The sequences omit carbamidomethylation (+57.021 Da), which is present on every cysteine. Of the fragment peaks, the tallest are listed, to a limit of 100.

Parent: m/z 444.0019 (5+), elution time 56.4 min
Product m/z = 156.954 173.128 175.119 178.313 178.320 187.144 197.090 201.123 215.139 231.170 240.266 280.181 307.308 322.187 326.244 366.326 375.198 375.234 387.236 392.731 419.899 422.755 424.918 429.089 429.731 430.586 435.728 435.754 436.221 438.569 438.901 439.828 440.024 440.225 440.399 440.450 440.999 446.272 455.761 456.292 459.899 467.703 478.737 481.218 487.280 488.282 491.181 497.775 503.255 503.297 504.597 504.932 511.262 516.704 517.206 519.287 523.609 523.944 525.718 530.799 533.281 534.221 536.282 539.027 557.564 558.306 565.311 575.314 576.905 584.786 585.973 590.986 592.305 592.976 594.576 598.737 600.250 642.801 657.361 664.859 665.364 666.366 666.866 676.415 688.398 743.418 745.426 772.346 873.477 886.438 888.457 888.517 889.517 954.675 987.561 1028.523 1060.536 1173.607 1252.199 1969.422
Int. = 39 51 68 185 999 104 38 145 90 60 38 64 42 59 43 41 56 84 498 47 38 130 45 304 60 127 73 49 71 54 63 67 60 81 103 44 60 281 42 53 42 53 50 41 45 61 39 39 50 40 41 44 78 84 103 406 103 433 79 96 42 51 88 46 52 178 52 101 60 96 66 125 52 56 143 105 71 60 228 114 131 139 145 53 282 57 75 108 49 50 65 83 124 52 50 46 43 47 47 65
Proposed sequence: YDHREDTDYYSHAGALFR, probability 90%
Modified residues: none
Chemical formula: C98H134N28O32
Error: +0.6 ppm
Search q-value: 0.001
Observed mass: 2214.973 Da
Labelled peaks:
y1 175.119
y2 322.187
y8^2 429.731
y9^2 511.262
z9^2 503.255
z10^2 584.786
b8^2 516.704
b15^3 594.576
c7^2 467.703
c13^3 557.564
c15^3 600.250
precursor-H2O^5 440.399
b8^2 isotope 517.206

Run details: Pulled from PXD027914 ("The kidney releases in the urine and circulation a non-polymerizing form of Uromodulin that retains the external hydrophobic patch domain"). Recorded for this sample: organism: Homo sapiens; method: Orbitrap Fusion Lumos, trypsin digest, EThcD. Enzyme used for proteolysis: trypsin. Fragmentation: EThcD.